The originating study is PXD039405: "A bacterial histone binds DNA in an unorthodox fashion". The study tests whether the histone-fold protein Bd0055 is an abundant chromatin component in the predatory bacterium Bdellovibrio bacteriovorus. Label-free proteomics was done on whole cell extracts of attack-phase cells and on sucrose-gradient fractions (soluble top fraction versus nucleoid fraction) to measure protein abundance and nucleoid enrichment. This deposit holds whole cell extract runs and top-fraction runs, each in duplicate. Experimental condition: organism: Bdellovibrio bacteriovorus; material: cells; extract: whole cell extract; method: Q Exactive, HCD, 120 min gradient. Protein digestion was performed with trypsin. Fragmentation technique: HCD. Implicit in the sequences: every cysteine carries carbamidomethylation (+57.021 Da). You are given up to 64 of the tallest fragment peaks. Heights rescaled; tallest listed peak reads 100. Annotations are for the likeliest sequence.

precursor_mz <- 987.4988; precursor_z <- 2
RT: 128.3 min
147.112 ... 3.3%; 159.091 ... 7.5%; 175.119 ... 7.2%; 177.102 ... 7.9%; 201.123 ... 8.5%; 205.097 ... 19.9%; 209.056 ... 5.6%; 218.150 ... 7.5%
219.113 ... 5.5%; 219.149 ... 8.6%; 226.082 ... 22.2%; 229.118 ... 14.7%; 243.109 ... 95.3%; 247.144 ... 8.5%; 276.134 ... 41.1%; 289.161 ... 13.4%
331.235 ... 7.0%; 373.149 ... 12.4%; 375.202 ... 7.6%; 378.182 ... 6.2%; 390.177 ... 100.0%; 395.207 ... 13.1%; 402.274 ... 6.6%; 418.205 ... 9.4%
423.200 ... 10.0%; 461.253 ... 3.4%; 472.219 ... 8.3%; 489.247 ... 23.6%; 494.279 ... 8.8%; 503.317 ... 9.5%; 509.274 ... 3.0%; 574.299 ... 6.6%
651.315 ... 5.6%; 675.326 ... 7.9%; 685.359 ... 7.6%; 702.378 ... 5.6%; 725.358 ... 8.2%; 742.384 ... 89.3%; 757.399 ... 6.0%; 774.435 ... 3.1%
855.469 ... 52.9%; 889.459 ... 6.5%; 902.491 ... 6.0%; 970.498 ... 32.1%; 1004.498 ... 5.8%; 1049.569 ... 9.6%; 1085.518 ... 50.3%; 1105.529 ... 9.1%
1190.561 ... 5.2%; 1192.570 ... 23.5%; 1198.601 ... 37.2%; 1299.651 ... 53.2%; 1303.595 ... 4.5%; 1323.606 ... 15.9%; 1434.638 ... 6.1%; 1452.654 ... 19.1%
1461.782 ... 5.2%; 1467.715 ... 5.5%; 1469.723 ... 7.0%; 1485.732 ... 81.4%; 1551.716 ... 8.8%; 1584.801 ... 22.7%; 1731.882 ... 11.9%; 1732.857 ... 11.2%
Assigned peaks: y1 +R at 175.119; y2 +N at 289.161; y3 +E at 418.205; y5 +GV at 574.299; y7 +PA at 742.384; y8 +I at 855.469; y9 +D at 970.498; y10 +D at 1085.518; y11 +I at 1198.601; y12 +T at 1299.651; y13 +W at 1485.732; y14 +V at 1584.801; y15 +F at 1731.882; b2 +NQ at 243.109; b3 +F at 390.177; b4 +V at 489.247; b5 +W at 675.326; b7 +TI at 889.459; y7-NH3 at 725.358; y13-H2O at 1467.715; b2-NH3 at 226.082; b3-NH3 at 373.149; b4-NH3 at 472.219; a4 at 461.253; internal ID-CO at 201.123; internal FV-CO at 219.149; internal ID at 229.118; internal FV at 247.144; internal QF at 276.134; internal QFV at 375.202; imm W at 159.091
Proposed peptide: NQFVWTIDDIPAGVENR
Est. probability: 0.90
Modifications: none | Formula: C88H132N24O28 | Monoisotopic mass: 1972.9643 Da | Precursor mass error: +9.5 ppm | Intensity explained: 75% | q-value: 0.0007 | Protein match: Uncharacterized protein (Bd2391, Q6MKJ7) | Species: Bdellovibrio bacteriovorus | Observed mass: 1972.983 Da | Residues whose order the peaks leave open: N1-Q2, P11-A12, G13-V14